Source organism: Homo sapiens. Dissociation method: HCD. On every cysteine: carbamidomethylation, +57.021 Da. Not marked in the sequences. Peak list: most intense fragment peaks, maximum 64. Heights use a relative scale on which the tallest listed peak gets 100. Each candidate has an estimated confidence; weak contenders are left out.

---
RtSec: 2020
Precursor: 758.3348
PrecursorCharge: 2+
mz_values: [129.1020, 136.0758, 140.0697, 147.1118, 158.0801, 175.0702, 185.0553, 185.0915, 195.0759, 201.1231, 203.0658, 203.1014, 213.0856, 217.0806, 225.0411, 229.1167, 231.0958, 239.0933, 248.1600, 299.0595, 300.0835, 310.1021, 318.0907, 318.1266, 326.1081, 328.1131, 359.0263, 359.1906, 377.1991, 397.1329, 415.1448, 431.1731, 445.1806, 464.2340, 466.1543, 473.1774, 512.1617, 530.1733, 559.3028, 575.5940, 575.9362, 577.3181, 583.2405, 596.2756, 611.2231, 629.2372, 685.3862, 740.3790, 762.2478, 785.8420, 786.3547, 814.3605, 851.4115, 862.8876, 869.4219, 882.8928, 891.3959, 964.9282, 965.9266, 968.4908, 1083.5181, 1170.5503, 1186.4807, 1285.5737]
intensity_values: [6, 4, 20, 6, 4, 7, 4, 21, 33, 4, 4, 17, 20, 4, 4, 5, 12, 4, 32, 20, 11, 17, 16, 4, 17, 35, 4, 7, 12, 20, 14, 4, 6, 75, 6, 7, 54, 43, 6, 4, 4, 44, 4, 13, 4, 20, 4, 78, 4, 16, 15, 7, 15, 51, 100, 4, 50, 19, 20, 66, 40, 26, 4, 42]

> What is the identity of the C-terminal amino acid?
Lysine, K.

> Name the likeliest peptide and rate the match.
ETDSDVEYISETK
Estimated probability: 99%

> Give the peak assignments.
869.4219	y7
740.3790	y6
464.2340	y4
968.4908	y8
577.3181	y5
530.1733	b5-H2O
1285.5737	y11
1083.5181	y9
328.1131	b3-H2O
248.1600	y2
1170.5503	y10
213.0856	b2-H2O
629.2372	b6-H2O
203.1014	a2
318.0907	internal DSD
851.4115	y7-H2O
415.1448	b4-H2O
231.0958	b2
377.1991	y3
300.0835	internal DSD-H2O
359.1906	y3-H2O
175.0702	internal DS-CO
129.1020	y1-H2O
559.3028	y5-H2O
147.1118	y1
229.1167	internal VE
185.0553	internal DS-H2O
203.0658	internal DS
201.1231	internal IS
318.1266	a3
431.1731	internal SDVE
217.0806	internal TD
136.0758	Y immonium

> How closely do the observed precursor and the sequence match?
Calc. m/z 758.3385, error -4.9 ppm.